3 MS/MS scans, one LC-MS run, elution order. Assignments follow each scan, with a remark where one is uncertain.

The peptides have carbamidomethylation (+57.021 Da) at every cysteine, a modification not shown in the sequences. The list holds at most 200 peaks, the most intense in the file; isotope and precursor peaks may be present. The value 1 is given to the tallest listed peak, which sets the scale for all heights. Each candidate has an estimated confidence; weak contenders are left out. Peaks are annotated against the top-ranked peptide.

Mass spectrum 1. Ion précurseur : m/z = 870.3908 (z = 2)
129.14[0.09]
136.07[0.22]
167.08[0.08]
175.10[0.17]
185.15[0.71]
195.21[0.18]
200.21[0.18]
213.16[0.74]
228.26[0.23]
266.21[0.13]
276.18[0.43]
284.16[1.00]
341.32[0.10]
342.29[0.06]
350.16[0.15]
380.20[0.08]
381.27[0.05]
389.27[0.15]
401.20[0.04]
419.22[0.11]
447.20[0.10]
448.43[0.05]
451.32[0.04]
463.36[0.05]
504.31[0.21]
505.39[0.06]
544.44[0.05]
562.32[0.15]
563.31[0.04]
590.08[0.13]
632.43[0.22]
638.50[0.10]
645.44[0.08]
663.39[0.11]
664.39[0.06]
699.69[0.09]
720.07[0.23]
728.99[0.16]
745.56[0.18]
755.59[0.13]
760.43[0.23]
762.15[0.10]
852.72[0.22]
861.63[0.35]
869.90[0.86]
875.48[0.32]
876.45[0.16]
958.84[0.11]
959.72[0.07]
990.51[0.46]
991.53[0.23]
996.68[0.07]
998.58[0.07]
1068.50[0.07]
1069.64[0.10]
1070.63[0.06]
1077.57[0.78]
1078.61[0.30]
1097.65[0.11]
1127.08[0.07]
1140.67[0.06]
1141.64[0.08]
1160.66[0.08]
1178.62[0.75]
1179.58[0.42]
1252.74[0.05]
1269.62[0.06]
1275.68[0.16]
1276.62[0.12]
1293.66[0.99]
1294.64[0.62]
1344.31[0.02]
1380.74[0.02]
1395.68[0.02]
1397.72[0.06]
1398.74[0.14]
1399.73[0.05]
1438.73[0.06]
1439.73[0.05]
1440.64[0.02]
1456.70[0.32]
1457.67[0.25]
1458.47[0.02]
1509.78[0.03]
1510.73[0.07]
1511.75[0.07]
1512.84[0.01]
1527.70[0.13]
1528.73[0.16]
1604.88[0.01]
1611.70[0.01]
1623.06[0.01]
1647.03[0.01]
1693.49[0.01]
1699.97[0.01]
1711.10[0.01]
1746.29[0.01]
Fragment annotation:
175.10 y1
276.18 y2
389.27 y3
504.31 y4
632.43 y5
760.43 y6
875.48 y7
990.51 y8
1077.57 y9
1178.62 y10
590.08 y10^2+
1293.66 y11
1456.70 y12
728.99 y12^2+
1527.70 y13
213.16 b2
284.16 b3
447.20 b4
562.32 b5
663.39 b6
1160.66 y10-H2O
1275.68 y11-H2O
638.50 y11-H2O^2+
1438.73 y12-H2O
720.07 y12-H2O^2+
1509.78 y13-H2O
1510.73 y13-NH3
755.59 y13-H2O^2+
195.21 b2-H2O
266.21 b3-H2O
544.44 b5-H2O
645.44 b6-H2O
185.15 a2
419.22 a4
861.63 p-H2O^2+
136.07 immonium Y
505.39 y4 isotope
563.31 b5 isotope
664.39 b6 isotope
876.45 y7 isotope
991.53 y8 isotope
1078.61 y9 isotope
1179.58 y10 isotope
1294.64 y11 isotope
1457.67 y12 isotope
1511.75 y13-NH3 isotope
Putative peptide: [Acetyl]-GLAYDTSDDQQDITR
Match confidence: 0.80

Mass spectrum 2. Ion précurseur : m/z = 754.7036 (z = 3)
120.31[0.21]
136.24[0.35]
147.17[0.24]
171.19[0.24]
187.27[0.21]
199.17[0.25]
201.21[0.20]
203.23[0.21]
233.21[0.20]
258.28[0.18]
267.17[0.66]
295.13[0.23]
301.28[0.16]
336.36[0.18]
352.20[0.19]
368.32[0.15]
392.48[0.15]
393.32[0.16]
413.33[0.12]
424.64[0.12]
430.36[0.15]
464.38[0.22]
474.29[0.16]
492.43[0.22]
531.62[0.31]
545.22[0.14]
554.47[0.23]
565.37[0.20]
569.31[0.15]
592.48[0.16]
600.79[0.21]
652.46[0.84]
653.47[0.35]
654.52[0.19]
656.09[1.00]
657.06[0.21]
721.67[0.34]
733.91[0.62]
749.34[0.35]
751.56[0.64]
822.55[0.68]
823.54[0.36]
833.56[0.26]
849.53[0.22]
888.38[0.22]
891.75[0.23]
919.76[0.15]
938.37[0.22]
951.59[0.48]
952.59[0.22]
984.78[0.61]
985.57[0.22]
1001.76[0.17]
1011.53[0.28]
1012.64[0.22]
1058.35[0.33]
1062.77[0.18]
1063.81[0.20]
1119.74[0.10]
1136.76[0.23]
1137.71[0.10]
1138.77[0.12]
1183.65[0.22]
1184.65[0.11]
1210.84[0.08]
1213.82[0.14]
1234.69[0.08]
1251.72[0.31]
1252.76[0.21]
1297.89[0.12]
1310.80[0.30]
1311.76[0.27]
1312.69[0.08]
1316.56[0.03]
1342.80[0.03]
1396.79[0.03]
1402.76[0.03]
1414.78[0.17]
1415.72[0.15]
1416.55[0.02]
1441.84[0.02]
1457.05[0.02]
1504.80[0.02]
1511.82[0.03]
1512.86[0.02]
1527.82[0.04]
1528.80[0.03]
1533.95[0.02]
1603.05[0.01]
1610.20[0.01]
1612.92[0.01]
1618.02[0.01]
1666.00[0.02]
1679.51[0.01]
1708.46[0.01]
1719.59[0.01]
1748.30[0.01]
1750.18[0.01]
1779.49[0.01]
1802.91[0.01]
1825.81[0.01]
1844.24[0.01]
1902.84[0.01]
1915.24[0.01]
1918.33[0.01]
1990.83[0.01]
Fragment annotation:
147.17 y1
464.38 y4
565.37 y5
652.46 y6
751.56 y7
822.55 y8
951.59 y9
1136.76 y11
1251.72 y12
1414.78 y13
1527.82 y14
984.78 y18^2+
1058.35 y19^2+
295.13 b2
352.20 b3
368.32 b6^2+
424.64 b7^2+
1011.53 b8
1183.65 b10
592.48 b10^2+
1511.82 b13
849.53 b15^2+
1234.69 y12-NH3
1396.79 y13-H2O
267.17 a2
136.24 immonium Y
653.47 y6 isotope
823.54 y8 isotope
952.59 y9 isotope
1012.64 b8 isotope
1137.71 y11 isotope
1184.65 b10 isotope
1252.76 y12 isotope
1415.72 y13 isotope
1512.86 b13 isotope
1528.80 y14 isotope
Putative peptide: M[Oxidation]FGFVHLYN[Deamidated]GQEAVSTGFIK
Match confidence: 0.80

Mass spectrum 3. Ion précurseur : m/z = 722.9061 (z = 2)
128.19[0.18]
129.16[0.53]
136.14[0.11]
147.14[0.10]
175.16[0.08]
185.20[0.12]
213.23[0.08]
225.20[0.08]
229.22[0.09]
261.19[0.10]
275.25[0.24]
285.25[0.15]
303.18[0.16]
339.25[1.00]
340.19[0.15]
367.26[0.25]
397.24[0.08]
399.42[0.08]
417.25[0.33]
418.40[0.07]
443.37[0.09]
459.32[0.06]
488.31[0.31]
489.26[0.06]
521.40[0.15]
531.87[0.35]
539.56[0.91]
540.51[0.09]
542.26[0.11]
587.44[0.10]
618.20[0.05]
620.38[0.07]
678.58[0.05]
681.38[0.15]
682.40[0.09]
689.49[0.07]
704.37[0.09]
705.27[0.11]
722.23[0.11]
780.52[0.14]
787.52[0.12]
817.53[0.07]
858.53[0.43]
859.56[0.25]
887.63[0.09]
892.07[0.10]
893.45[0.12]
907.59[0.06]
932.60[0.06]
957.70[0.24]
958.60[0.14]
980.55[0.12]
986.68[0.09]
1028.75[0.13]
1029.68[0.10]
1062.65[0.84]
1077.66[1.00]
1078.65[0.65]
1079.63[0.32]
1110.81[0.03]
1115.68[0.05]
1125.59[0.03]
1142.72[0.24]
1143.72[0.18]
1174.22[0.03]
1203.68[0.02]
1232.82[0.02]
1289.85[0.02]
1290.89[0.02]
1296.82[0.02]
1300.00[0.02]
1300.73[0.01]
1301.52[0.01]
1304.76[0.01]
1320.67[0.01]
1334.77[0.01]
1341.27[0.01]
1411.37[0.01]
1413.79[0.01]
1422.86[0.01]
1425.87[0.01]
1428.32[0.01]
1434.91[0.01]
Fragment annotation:
147.14 y1
787.52 y7
858.53 y8
957.70 y9
1028.75 y10
1142.72 y11
1289.85 y12
303.18 b2
417.25 b3
488.31 b4
129.16 y1-H2O
229.22 y2-NH3
1125.59 y11-NH3
285.25 b2-H2O
399.42 b3-H2O
128.19 a1
275.25 a2
587.44 y5 or b5
418.40 b3 isotope
489.26 b4 isotope
859.56 y8 isotope
958.60 y9 isotope
1029.68 y10 isotope
1143.72 y11 isotope
1290.89 y12 isotope
Putative peptide: [Acetyl]-LFNAVAAEDLIVK
Match confidence: 0.75

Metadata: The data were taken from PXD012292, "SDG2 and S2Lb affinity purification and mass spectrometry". The analysed material came from Arabidopsis thaliana. Anti-GFP or anti-MYC trap immunoprecipitation from 10-day-old seedlings in modified RIPA buffer; single SDS-PAGE gel slice, in-gel trypsin/LysC digestion; nanoLC C18 100-min gradient on Orbitrap Fusion, HCD MS/MS in ion trap. The sample: material: seedlings; time: 10 days old. Digestion: trypsin. Instrument of acquisition: Orbitrap Fusion. MS2 resolution: low (0.5 m/z tolerance).